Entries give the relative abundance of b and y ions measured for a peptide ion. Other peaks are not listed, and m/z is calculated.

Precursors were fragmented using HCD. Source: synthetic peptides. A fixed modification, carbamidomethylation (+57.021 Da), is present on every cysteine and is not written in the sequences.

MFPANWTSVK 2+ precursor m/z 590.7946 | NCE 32
147.1128 10 y1
246.1812 3 y2
279.1162 13 b2
333.2133 7 y3
376.1689 1 b3
434.2609 10 y4
451.7402 96 y8^2
525.2744 3 y9^2
620.3402 10 y5
734.3832 34 y6
805.4203 37 y7
902.4730 100 y8
1049.5415 4 y9

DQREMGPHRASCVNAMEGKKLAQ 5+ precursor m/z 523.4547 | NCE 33
147.0764 100 y1
200.6006 1 b3^2
218.1135 11 y2
244.0928 11 b2
265.1219 3 b4^2
322.7081 23 y6^2
330.6421 1 b5^2
331.1976 1 y3
359.1529 1 b6^2
369.8419 2 b9^3
387.2294 3 y7^2
400.1939 4 b3
422.5316 3 b11^3
452.7497 7 y8^2
459.2926 13 y4
475.8752 19 b12^3
476.2087 15 b8^2
479.2393 2 y13^3
488.2682 9 y9^2
508.8980 16 b13^3
529.2365 23 b4
545.2897 12 y10^2
546.9123 77 b14^3
554.9520 2 y15^3
570.5914 28 b15^3
587.3875 3 y5
594.8239 4 y11^2
600.6383 7 y16^3
632.9892 5 y17^3
644.4090 15 y6
651.9964 9 y18^3
660.2770 3 b5
713.3091 15 b12^2
717.2985 7 b6
762.8434 16 b13^2
773.4516 9 y7
819.8648 19 b14^2
855.3834 13 b15^2
900.4538 4 y16^2
920.9036 3 b16^2

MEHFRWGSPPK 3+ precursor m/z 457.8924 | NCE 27
147.1128 16 y1
171.1128 1 y3^2
244.1656 12 y2
261.0904 15 b2
341.2183 23 y3
351.1630 5 b5^2
398.1493 10 b3
428.2504 7 y4
444.2027 2 b6^2
472.7134 4 b7^2
485.2718 3 y5
487.7640 34 y8^2
516.2294 75 b8^2
545.2177 1 b4
556.2934 100 y9^2
564.7558 15 b9^2
613.2822 5 b10^2
620.8147 50 y10^2
671.3511 4 y6
827.4523 2 y7
974.5207 4 y8
1031.4515 6 b8

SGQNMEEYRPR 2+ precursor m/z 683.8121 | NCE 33
145.0608 27 b2
175.1190 41 y1
272.1717 100 y2
273.1194 44 b3
360.6930 25 y5^2
387.1623 39 b4
428.2728 8 y3
490.7346 9 y7^2
518.2028 11 b5
547.7560 29 y8^2
591.3362 73 y4
611.7853 22 y9^2
640.2960 51 y10^2
720.3787 36 y5
849.4213 35 y6
980.4619 10 y7
1094.5048 26 y8
1095.4524 45 b9

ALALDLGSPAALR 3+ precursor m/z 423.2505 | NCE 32
175.1190 22 y1
185.1284 100 b2
256.1656 8 b3
264.1686 9 y5^2
288.2030 4 y2
359.2401 7 y3
430.2773 17 y4
527.3300 11 y5
654.3821 32 b7
671.3835 20 y7
784.4676 13 y8
899.4945 16 y9

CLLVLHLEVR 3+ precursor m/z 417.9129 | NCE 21
175.1190 3 y1
274.1220 15 b2
274.1874 6 y2
327.1901 11 y5^2
368.7124 9 b6^2
383.7321 23 y6^2
387.2061 5 b3
403.2299 5 y3
433.2664 27 y7^2
486.2745 3 b4
489.8084 100 y8^2
516.3140 13 y4
546.3504 17 y9^2
653.3729 9 y5
766.4570 6 y6

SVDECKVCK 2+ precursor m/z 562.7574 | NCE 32
147.1128 28 y1
187.1077 37 b2
302.1347 14 b3
307.1435 24 y2
347.6724 6 y5^2
406.2119 13 y3
412.1937 4 y6^2
431.1772 3 b4
469.7072 38 y7^2
519.2413 16 y8^2
534.3068 13 y4
694.3375 23 y5
818.3713 9 b7
823.3801 22 y6
938.4070 100 y7
978.4019 4 b8

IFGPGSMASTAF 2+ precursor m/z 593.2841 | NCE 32
166.0863 100 y1
237.1234 32 y2
261.1598 21 b2
318.1812 4 b3
338.1711 4 y3
425.2031 5 y4
690.3279 18 b7
761.3651 12 b8

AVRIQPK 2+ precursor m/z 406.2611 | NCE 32
147.1128 38 y1
171.1128 11 b2
244.1656 63 y2
284.6819 10 b5^2
327.2139 28 b3
370.7425 4 y6^2
440.2980 26 b4
568.3566 100 b5
641.4093 4 y5

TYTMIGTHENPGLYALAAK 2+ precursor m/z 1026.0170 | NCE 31
147.1128 34 y1
218.1499 58 y2
265.1183 41 b2
289.1870 64 y3
366.1660 82 b3
402.2711 38 y4
473.3082 32 y5
497.2065 23 b4
610.2905 10 b5
636.3715 32 y6
642.3408 29 y12^2
651.7928 41 b12^2
667.3120 6 b6
692.8646 10 y13^2
708.3348 49 b13^2
721.3754 41 y14^2
749.4556 6 y7
768.3597 4 b7
777.9174 31 y15^2
789.8665 31 b14^2
806.4771 6 y8
825.3851 33 b15^2
843.4376 32 y16^2
881.9271 7 b16^2
893.9614 47 y17^2
903.5298 90 y9
905.4186 17 b8
917.4456 5 b17^2
975.4931 8 y18^2
1017.5728 43 y10
1034.4612 32 b9
1146.6154 39 y11
1148.5040 76 b10
1283.6743 52 y12
1302.5784 22 b12
1384.7219 21 y13
1415.6624 48 b13
1441.7434 100 y14
1554.8275 21 y15
1578.7257 19 b14
1649.7628 33 b15
1685.8679 8 y16
1762.8469 15 b16
1786.9156 7 y17
1833.8840 10 b17
1904.9211 5 b18

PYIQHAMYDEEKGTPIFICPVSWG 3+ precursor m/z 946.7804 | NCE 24
261.1234 4 b2
262.1186 41 y2
349.1506 37 y3
502.2660 5 b4
545.2719 48 y5
639.3250 8 b5
705.3025 37 y6
710.3621 13 b6
753.3401 3 b12^2
818.3865 8 y7
832.3747 30 b14^2
841.4025 9 b7
860.4242 7 y15^2
937.4431 28 b16^2
965.4550 4 y8
1004.4658 8 b8
1010.9773 42 b17^2
1067.5193 86 b18^2
1100.5081 3 y19^2
1119.4928 12 b9
1147.5347 100 b19^2
1175.5918 10 y10
1196.0610 4 b20^2
1233.0669 3 y21^2
1245.5952 36 b21^2
1248.5354 5 b10
1289.1112 37 b22^2
1289.6089 50 y22^2
1377.5780 8 b11
1505.6730 3 b12